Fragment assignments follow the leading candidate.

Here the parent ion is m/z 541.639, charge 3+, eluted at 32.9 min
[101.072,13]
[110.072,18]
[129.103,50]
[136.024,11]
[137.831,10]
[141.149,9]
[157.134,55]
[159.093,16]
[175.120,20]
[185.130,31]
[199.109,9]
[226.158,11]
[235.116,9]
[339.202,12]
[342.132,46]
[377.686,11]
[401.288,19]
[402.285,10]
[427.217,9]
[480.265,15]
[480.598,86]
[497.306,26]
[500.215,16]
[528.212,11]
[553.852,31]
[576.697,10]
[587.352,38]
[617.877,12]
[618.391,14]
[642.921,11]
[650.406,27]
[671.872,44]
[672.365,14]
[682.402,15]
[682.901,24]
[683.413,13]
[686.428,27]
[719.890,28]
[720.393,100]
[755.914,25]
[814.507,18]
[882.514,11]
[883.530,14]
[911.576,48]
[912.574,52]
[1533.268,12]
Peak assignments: 175.120 is y1, 401.288 is y3, 587.352 is y5, 686.428 is y6, 814.507 is y7, 911.576 is y8, 719.890 is y12++, 480.265 is y12+++, 185.130 is b2, 157.134 is a2, 342.132 is int PED, 528.212 is int PEDW, 159.093 is imm W, 912.574 is y8 13C
Ranked matches:
1) IAPEDWPKVADLIR (prob. 99%)
Share of listed intensity explained: 38% | Backbone bonds with an ion: 7 of 13 | Protein match: VWA containing CoxE protein (DEACI_0221, A0A8S0W9V6) | Residues: 211-224 | Taxon: Acididesulfobacillus acetoxydans | Precursor neutral mass: 1621.895 Da | Order taken from the database: I1-A2, P3-W6, A10-D11

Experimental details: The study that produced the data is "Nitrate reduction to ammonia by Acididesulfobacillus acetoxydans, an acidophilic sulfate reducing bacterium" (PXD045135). Origin (species): Acididesulfobacillus acetoxydans. Sample conditions: strain: DSM 29876; material: cells; medium: anoxic basal medium with glycerol and yeast extract; time: mid-exponential phase; treatment: nitrate as electron acceptor (20 mM nitrate). Cleaved with trypsin. These are HCD spectra acquired on Orbitrap Exploris 480.